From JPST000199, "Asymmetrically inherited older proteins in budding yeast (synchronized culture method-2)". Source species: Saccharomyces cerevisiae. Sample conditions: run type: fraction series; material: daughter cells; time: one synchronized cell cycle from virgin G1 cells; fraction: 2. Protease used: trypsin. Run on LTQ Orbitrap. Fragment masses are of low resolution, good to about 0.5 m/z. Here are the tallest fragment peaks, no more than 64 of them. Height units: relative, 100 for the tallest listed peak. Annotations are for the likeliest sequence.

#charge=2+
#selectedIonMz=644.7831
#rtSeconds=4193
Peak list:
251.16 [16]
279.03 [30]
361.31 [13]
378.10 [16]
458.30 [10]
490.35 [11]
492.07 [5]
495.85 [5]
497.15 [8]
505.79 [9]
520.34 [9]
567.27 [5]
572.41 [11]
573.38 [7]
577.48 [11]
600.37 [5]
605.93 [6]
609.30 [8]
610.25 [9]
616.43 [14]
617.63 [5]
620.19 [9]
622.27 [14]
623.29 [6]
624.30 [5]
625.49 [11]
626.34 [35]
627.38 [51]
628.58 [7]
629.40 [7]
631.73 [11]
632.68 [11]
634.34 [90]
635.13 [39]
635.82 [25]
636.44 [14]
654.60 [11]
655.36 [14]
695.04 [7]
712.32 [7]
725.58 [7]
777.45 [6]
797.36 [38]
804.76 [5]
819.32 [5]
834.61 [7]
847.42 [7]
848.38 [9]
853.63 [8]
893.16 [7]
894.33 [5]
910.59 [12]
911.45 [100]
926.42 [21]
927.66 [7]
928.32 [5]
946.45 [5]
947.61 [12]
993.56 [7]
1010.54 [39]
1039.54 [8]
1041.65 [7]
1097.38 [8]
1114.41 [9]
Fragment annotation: 361.31 [y2]; 490.35 [y3]; 577.48 [y4]; 634.34 [y5]; 797.36 [y6]; 911.45 [y7]; 1010.54 [y8]; 505.79 [y8 2+]; 279.03 [b2]; 378.10 [b3]; 492.07 [b4]; 655.36 [b5]; 712.32 [b6]; 928.32 [b8]; 1114.41 [b9]; 616.43 [y5-H2O]; 993.56 [y8-NH3]; 1097.38 [b9-NH3]; 251.16 [a2]; 635.82 [p-H2O 2+]; 617.63 [y5-H2O M+1]
Candidates:
1. DYVNYGSEWR, 99%
Explained intensity: 51%
Bonds covered: 8 of 9
Source protein: Epsin-5 (ENT5, Q03769)
Taxon: Saccharomyces cerevisiae
Order not shown by the fragments: D1-Y2